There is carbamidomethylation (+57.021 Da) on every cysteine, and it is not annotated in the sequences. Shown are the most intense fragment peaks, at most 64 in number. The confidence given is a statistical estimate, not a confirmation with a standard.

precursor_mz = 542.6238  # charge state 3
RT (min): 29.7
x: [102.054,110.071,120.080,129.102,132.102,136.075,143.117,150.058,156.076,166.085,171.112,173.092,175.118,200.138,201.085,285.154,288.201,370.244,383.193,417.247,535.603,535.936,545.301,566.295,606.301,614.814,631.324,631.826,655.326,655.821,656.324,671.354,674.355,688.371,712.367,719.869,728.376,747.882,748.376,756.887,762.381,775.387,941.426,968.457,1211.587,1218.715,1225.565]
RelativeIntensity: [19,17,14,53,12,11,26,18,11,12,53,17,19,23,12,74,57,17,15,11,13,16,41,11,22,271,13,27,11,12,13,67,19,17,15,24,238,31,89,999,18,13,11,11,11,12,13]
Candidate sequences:
* IGNLPREATEQEIR (confidence 99%)
Elemental formula: C68H116N22O24
Theoretical neutral mass: 1624.8533 Da
Error: -2.3 ppm
Matched intensity: 83%
Neutral mass: 1624.850 Da
Assignments:
  175.118 y1
  288.201 y2
  417.247 y3
  545.301 y4
  775.387 y6
  614.814 y10^2
  671.354 y11^2
  728.376 y12^2
  756.887 y13^2
  171.112 b2
  285.154 b3
  1211.587 y10-NH3
  606.301 y10-NH3^2
  719.869 y12-NH3^2
  747.882 y13-H2O^2
  748.376 y13-NH3^2
  143.117 a2
  173.092 internal AT
  201.085 internal EA
  102.054 immonium E

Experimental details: The sample under study is from Homo sapiens. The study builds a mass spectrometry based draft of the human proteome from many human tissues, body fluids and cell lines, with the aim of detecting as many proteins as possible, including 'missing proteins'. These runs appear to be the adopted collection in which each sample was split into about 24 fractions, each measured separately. How were the ions fragmented? By HCD.